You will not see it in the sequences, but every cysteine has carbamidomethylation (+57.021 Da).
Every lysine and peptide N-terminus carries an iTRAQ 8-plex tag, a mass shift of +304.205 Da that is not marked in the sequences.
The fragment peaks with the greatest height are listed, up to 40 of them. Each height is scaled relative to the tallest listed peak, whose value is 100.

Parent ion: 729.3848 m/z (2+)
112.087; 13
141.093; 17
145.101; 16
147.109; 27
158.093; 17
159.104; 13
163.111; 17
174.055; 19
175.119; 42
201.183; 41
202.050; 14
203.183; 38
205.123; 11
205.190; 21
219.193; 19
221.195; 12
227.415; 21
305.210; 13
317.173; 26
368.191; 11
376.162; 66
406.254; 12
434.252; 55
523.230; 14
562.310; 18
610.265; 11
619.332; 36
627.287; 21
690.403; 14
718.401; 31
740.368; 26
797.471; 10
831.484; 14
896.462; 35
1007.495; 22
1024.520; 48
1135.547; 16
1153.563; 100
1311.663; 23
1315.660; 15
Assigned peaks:
* 175.119 = y1
* 627.287 = y4
* 740.368 = y5
* 896.462 = y7
* 1024.520 = y8
* 434.252 = b1
* 562.310 = b2
* 619.332 = b3
* 718.401 = b4
* 831.484 = b5
* 158.093 = y1-NH3
* 376.162 = y2-NH3
* 523.230 = y3-NH3
* 610.265 = y4-NH3
* 1007.495 = y8-NH3
* 406.254 = a1
* 690.403 = a4
* 112.087 = imm R-NH3
* 305.210 = whole tag
Peptide matches:
1. EQGVLSFW(+31.99)R [0.90]
Mods: dioxidation on W8
Formula: C59[13C]7H100N17[15N]O19
Calculated monoisotopic mass: 1456.7617 Da
Share of listed intensity explained: 51%
Cleavages seen: 6 of 8
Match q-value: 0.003

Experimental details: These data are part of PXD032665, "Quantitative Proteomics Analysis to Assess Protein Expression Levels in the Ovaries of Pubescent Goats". Sample species: Capra hircus. Sample conditions: strain: Anhui white goat; material: ovary; itraq mix: prepubertal and pubertal ovaries. enzyme=trypsin. The mass spectrometer used for acquisition was Q Exactive HF.